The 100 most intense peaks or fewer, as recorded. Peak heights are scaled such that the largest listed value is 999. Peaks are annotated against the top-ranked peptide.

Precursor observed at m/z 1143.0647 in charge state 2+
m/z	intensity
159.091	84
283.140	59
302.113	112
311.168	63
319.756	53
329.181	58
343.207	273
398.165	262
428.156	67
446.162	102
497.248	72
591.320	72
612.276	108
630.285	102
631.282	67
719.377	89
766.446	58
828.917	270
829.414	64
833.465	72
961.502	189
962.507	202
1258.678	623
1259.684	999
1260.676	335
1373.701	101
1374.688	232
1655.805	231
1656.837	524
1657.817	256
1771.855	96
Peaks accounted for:
y11 1258.678
y3 343.207
internal DPNA 398.165
y8 M+1 962.507
y8 961.502
b6-H2O 612.276
internal GSWD 446.162
b6 630.285
y12 1373.701
y6 719.377
imm W 159.091
y5 591.320
b5-H2O 497.248
b4-H2O 311.168
internal PNA 283.140
b4 329.181
What it could be:
* ALGSWDPNADPSIEIQFTPAR [90%]
Formula: C102H153N27O33 | Precursor error: +1.1 ppm | Matched intensity: 42% | Bonds covered: 8 of 20 | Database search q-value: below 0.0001 | From protein: Aconitate hydratase A (RAM_25225, A0A9R0NZK6) | Position in protein: 64-84 | Protein's organism: Amycolatopsis mediterranei | Measured neutral mass: 2284.115 Da | Residues the ladder does not order: A1-S4, W5-D6, P7-A9, P11-I13, E14-I15, F17-T18, P19-R21

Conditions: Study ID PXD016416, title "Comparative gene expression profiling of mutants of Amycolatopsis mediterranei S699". The origin of the sample is Amycolatopsis mediterranei S699. Experimental condition: material: cells. Proteins were proteolysed with trypsin. Measured on Q Exactive.